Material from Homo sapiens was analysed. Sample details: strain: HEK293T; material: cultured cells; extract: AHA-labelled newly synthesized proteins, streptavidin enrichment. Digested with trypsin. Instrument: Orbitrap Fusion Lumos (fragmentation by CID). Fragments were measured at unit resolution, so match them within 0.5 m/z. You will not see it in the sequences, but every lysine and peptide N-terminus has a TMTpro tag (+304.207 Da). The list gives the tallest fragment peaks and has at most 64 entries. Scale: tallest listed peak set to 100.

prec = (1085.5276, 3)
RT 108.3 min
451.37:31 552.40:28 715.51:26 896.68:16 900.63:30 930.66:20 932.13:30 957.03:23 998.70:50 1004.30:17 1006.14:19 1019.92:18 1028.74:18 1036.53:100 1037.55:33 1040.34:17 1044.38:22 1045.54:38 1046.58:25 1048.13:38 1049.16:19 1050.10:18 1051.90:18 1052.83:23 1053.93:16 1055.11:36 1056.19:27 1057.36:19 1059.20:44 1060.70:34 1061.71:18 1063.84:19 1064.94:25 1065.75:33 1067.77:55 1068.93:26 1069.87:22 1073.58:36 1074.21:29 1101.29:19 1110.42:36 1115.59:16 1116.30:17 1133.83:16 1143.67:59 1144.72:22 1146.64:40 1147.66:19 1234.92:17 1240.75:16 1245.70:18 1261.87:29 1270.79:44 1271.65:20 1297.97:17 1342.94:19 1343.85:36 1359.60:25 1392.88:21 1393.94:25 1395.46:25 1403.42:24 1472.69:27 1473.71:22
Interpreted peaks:
451.37 y1 +K
552.40 y2 +T
715.51 y3 +Y
930.66 y5 +NT
1045.54 y6 +D
1146.64 y7 +T
1245.70 y8 +V
1392.88 y9 +F
1110.42 y17²⁺
1036.53 b5
1359.60 b8 +PPE
1472.69 b9 +I
896.68 b12²⁺ +GDF
932.13 b13²⁺ +A
1055.11 b15²⁺ +FV
1270.79 b19²⁺
1101.29 y17-H2O²⁺
1115.59 b6-H2O
1037.55 b5+i
1046.58 y6+i
1147.66 y7+i
1473.71 b9+i
First choice: YEEM[Oxidation]YPPEIGDFAFVTDNTYTK (almost certain, 99%)
Organism: Homo sapiens; Observed mass: 3253.561 Da